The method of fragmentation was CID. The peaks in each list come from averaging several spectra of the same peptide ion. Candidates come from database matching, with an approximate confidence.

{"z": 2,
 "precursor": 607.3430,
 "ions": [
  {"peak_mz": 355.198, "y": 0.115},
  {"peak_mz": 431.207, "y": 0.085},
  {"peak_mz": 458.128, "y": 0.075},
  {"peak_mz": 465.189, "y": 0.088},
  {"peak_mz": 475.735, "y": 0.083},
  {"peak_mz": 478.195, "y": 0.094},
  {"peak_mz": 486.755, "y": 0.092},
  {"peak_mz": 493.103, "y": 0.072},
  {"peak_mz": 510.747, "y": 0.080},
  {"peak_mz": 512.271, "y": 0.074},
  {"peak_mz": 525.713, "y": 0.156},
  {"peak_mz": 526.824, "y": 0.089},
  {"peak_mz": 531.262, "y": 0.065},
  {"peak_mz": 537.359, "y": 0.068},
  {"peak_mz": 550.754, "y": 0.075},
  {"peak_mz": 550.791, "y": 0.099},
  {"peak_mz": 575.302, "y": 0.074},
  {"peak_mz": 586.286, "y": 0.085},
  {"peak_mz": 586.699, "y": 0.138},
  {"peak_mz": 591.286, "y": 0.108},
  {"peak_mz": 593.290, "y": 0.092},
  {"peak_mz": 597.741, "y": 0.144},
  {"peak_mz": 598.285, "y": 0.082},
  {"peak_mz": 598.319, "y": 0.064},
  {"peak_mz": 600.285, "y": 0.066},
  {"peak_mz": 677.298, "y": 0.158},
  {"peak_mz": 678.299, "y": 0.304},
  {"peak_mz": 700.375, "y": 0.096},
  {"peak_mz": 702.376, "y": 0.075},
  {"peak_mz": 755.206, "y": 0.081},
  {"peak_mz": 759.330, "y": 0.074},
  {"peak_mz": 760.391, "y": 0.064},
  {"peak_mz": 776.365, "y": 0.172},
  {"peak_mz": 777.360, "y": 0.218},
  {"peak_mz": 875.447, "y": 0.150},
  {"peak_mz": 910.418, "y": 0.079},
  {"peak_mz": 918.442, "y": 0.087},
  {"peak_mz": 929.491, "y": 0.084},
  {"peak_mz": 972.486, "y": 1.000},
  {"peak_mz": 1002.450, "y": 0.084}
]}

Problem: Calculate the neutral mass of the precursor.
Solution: Result 1212.671 Da; calc: (m/z − 1.00728) × 2.

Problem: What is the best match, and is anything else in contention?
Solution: IKPVVSEANEK
P(correct): 99%

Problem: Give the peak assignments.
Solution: 972.486 [y9] | 776.365 [y7] | 677.298 [y6] | 875.447 [y8] | 550.791 [y10^2] | 486.755 [y9^2] | 759.330 [y7-NH3] | 537.359 [b5] | 598.319 [p-H2O^2]

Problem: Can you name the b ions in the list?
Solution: b5.

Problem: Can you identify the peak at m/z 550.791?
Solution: That peak, m/z 550.791, is y10^2: the last 10 residues (KPVVSEANEK), charge 2+.

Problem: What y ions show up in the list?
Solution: y6, y7, y8, y9 and y10.